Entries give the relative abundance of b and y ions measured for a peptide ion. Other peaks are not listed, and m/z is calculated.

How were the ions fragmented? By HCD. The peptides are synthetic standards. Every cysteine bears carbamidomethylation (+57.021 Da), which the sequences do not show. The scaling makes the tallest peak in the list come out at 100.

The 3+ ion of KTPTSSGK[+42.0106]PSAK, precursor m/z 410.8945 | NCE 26
pic 147.113 intensité 4 (y1)
pic 201.621 intensité 20 (y4++)
pic 214.629 intensité 1 (b4++)
pic 218.150 intensité 7 (y2)
pic 230.150 intensité 5 (b2)
pic 286.674 intensité 4 (y5++)
pic 305.182 intensité 7 (y3)
pic 327.203 intensité 2 (b3)
pic 358.701 intensité 7 (y7++)
pic 402.235 intensité 100 (y4)
pic 415.224 intensité 1 (b8++)
pic 428.250 intensité 5 (b4)
pic 501.267 intensité 3 (y10++)
pic 515.282 intensité 4 (b5)
pic 572.340 intensité 8 (y5)
pic 602.314 intensité 2 (b6)
pic 629.362 intensité 29 (y6)
pic 659.336 intensité 3 (b7)
pic 716.394 intensité 14 (y7)
pic 803.426 intensité 5 (y8)
pic 829.441 intensité 3 (b8)
pic 904.473 intensité 1 (y9)

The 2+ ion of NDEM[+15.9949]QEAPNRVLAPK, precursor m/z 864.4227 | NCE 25
pic 147.113 intensité 6 (y1)
pic 244.166 intensité 100 (y2)
pic 315.203 intensité 34 (y3)
pic 359.120 intensité 5 (b3)
pic 428.287 intensité 8 (y4)
pic 634.214 intensité 6 (b5)
pic 650.783 intensité 11 (b11++)
pic 685.366 intensité 19 (y12++)
pic 707.325 intensité 11 (b12++)
pic 742.844 intensité 13 (b13++)
pic 749.888 intensité 60 (y13++)
pic 763.256 intensité 10 (b6)
pic 834.293 intensité 11 (b7)
pic 894.552 intensité 24 (y8)
pic 965.589 intensité 21 (y9)
pic 1222.690 intensité 10 (y11)
pic 1413.643 intensité 28 (b12)
pic 1484.680 intensité 85 (b13)

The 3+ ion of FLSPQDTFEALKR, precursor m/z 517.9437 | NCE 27
pic 175.119 intensité 4 (y1)
pic 261.160 intensité 20 (b2)
pic 303.214 intensité 2 (y2)
pic 348.192 intensité 6 (b3)
pic 416.298 intensité 1 (y3)
pic 432.751 intensité 2 (y7++)
pic 487.335 intensité 4 (y4)
pic 490.264 intensité 2 (y8++)
pic 554.293 intensité 7 (y9++)
pic 602.820 intensité 53 (y10++)
pic 616.378 intensité 4 (y5)
pic 646.336 intensité 100 (y11++)
pic 702.878 intensité 7 (y12++)
pic 763.446 intensité 3 (y6)
pic 864.494 intensité 4 (y7)
pic 979.521 intensité 6 (y8)
pic 1107.579 intensité 2 (y9)

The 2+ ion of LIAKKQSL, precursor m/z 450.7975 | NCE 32
pic 132.102 intensité 6 (y1)
pic 219.134 intensité 9 (y2)
pic 227.175 intensité 22 (b2)
pic 298.213 intensité 2 (b3)
pic 302.195 intensité 1 (y5++)
pic 337.713 intensité 19 (y6++)
pic 341.734 intensité 1 (b6++)
pic 347.193 intensité 4 (y3)
pic 385.250 intensité 5 (b7++)
pic 394.255 intensité 39 (y7++)
pic 475.287 intensité 24 (y4)
pic 554.402 intensité 2 (b5)
pic 603.382 intensité 19 (y5)
pic 674.420 intensité 100 (y6)
pic 682.461 intensité 3 (b6)
pic 769.493 intensité 3 (b7)
pic 787.504 intensité 17 (y7)

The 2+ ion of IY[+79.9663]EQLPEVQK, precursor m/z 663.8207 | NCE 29
pic 147.113 intensité 6 (y1)
pic 275.171 intensité 10 (y2)
pic 357.121 intensité 51 (b2)
pic 374.240 intensité 9 (y3)
pic 486.164 intensité 22 (b3)
pic 503.282 intensité 3 (y4)
pic 600.335 intensité 100 (y5)
pic 614.222 intensité 41 (b4)
pic 713.419 intensité 27 (y6)
pic 727.306 intensité 23 (b5)
pic 841.478 intensité 12 (y7)
pic 953.402 intensité 2 (b7)
pic 970.520 intensité 40 (y8)
pic 1052.470 intensité 2 (b8)
pic 1180.529 intensité 1 (b9)
pic 1213.550 intensité 27 (y9)

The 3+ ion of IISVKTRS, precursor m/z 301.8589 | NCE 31
pic 246.150 intensité 15 (y4++)
pic 262.151 intensité 5 (y2)
pic 295.685 intensité 25 (y5++)
pic 339.201 intensité 55 (y6++)
pic 363.199 intensité 44 (y3)
pic 395.743 intensité 13 (y7++)
pic 491.294 intensité 100 (y4)
pic 590.362 intensité 43 (y5)
pic 677.394 intensité 65 (y6)

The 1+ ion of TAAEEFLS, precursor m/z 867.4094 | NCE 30
pic 173.092 intensité 61 (b2)
pic 244.129 intensité 65 (b3)
pic 373.172 intensité 72 (b4)
pic 502.214 intensité 100 (b5)
pic 649.283 intensité 49 (b6)
pic 762.367 intensité 24 (b7)

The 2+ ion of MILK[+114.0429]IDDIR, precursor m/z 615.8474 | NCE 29
pic 175.119 intensité 17 (y1)
pic 245.132 intensité 52 (b2)
pic 288.203 intensité 91 (y2)
pic 358.216 intensité 4 (b3)
pic 403.230 intensité 7 (y3)
pic 437.243 intensité 10 (y6++)
pic 493.785 intensité 45 (y7++)
pic 518.257 intensité 24 (y4)
pic 550.327 intensité 8 (y8++)
pic 600.354 intensité 8 (b4)
pic 631.341 intensité 66 (y5)
pic 713.438 intensité 5 (b5)
pic 873.479 intensité 63 (y6)
pic 943.492 intensité 9 (b7)
pic 986.563 intensité 100 (y7)
pic 1099.647 intensité 7 (y8)

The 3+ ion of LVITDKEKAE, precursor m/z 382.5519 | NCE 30
pic 148.060 intensité 37 (y1)
pic 213.160 intensité 42 (b2)
pic 219.098 intensité 19 (y2)
pic 302.669 intensité 9 (y5++)
pic 347.193 intensité 25 (y3)
pic 360.182 intensité 14 (y6++)
pic 410.706 intensité 76 (y7++)
pic 467.248 intensité 69 (y8++)
pic 476.235 intensité 21 (y4)
pic 516.782 intensité 18 (y9++)
pic 604.330 intensité 28 (y5)
pic 719.357 intensité 37 (y6)
pic 820.405 intensité 100 (y7)
pic 933.489 intensité 5 (y8)